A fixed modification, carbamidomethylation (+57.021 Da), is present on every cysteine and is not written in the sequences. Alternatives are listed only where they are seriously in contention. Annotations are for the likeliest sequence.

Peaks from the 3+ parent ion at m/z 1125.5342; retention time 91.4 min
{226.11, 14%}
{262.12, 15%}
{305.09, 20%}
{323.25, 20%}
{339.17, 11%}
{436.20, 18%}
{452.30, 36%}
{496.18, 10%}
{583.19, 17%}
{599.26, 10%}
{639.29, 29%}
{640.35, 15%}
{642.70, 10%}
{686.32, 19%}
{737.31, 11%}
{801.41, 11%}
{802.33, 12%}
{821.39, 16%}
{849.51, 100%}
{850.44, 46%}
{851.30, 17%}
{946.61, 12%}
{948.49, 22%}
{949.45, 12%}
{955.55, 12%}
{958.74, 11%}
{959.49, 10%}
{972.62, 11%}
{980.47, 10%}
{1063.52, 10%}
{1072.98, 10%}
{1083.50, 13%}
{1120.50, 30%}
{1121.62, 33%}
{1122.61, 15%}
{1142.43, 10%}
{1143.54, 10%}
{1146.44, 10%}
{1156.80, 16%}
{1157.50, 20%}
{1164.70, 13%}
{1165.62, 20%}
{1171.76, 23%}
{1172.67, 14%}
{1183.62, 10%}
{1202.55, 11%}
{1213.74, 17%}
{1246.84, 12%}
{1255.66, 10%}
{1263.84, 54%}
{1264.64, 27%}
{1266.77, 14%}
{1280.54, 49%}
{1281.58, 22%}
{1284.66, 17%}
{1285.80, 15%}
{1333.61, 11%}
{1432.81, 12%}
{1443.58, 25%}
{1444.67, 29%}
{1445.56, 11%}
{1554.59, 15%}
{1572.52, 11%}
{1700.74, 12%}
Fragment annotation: 305.09 = y3 +SAK, 452.30 = y4 +F, 599.26 = y5 +F, 686.32 = y6 +S, 801.41 = y7 +D, 948.49 = y8 +F, 1063.52 = y9 +D, 1120.50 = y10 +G, 1280.54 = y11 +C, 1443.58 = y12 +Y, 1700.74 = y14 +EQ, 972.62 = y16(2+) +NE, 1263.84 = y21(2+), 226.11 = b2 +KP, 639.29 = b6, 849.51 = b8 +PL, 946.61 = b9 +P, 1171.76 = b11 +PQ, 1284.66 = b12 +I, 1156.80 = b20(2+), 1554.59 = y13-NH3, 1157.50 = y19-H2O(2+), 1444.67 = y25-H2O(2+), 1266.77 = b12-H2O, 640.35 = b6 M+1, 850.44 = b8 M+1, 949.45 = y8 M+1, 1172.67 = b11 M+1, 1281.58 = y11 M+1, 1285.80 = b12 M+1
Proposed peptide: KPQN(+0.98)GIPLPPQIFNEEQYCGDFDSFFSAK
Estimated probability: 80%
Not ruled out: KPQ(+0.98)NGIPLPPQIFNEEQYCGDFDSFFSAK (15%)
Same sequence; the site is what is uncertain.
Source protein: SH3 domain-binding glutamic acid-rich protein (SH3BGR, P55822)
Protein positions: 121-149

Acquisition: The origin of the sample is Homo sapiens. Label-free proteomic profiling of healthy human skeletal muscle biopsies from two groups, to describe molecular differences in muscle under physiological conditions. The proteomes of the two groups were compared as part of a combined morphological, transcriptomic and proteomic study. The sample: material: skeletal muscle biopsy; clinical group: healthy (no neuromuscular disorder); extract: whole tissue protein lysate, tryptic digest. The proteins were cleaved with trypsin. These are HCD spectra acquired on Orbitrap Fusion Lumos. MS2 resolution: low (0.5 m/z tolerance).